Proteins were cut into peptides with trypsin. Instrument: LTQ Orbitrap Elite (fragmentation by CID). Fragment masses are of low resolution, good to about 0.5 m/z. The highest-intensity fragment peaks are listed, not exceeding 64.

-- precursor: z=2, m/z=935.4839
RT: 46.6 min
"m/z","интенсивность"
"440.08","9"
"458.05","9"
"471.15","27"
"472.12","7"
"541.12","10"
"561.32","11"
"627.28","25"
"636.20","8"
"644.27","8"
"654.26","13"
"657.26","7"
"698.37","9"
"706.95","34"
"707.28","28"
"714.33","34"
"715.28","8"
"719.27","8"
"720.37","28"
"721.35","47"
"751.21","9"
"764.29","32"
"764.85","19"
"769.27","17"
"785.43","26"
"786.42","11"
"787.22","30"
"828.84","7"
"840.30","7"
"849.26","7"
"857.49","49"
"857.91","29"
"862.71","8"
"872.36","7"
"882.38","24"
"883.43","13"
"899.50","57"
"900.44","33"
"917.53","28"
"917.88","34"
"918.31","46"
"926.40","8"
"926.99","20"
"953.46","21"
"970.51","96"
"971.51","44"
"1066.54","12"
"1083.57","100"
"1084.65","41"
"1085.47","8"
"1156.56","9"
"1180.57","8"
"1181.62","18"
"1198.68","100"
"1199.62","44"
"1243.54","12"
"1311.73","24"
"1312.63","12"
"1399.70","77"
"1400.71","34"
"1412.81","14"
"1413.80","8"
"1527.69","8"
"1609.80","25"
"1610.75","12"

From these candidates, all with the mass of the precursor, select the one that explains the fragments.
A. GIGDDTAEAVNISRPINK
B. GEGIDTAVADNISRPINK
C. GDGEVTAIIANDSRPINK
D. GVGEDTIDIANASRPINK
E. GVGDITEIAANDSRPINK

Selected: D, GVGEDTIDIANASRPINK. Totals of matched b and y ions: 14 for A, 10 for B, 14 for C, 23 for D and 15 for E.

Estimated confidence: 0.99
What each peak is: 1198.68 (y11), 1083.57 (y10), 970.51 (y9), 1399.70 (b14), 899.50 (y8), 857.49 (y16++), 1199.62 (y11 13C), 1084.65 (y10 13C), 706.95 (y13++), 714.33 (y6), 1400.71 (b14 13C), 764.29 (y14++), 787.22 (b8), 471.15 (y4), 785.43 (y7), 1609.80 (b16), 627.28 (y5), 1311.73 (y12), 882.38 (b9-H2O), 953.46 (b10-H2O or y9-NH3), 1181.62 (y11-NH3), 769.27 (b8-H2O), 1412.81 (y13), 654.26 (b7-H2O), 883.43 (b9-H2O 13C), 1066.54 (y10-NH3), 1610.75 (b16 13C), 1312.63 (y12 13C), 1243.54 (b13), 786.42 (y7 13C), 541.12 (b6-H2O), 1156.56 (b12), 440.08 (b5-H2O), 458.05 (b5), 644.27 (a7), 1413.80 (y13 13C), 1527.69 (y14), 715.28 (y6 13C), 926.40 (precursor-H2O++), 1180.57 (y11-H2O), 1085.47 (b11), 828.84 (y15++), 472.12 (y4 13C), 872.36 (a9)